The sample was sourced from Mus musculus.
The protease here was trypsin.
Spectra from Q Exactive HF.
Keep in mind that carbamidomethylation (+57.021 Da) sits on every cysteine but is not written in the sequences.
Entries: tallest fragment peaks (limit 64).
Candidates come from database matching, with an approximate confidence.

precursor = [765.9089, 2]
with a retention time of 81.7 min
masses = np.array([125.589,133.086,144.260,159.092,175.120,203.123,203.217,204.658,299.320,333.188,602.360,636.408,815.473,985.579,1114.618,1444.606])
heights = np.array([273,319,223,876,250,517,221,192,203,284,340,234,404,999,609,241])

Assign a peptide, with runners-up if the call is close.
MVWEGLNVVK[Acetyl]TGR, probability 0.99

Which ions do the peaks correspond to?
985.579 y9 | 159.092 imm. W | 1114.618 y10 | 203.123 a2 | 815.473 y7 | 602.360 y5 | 333.188 y3 | 175.120 y1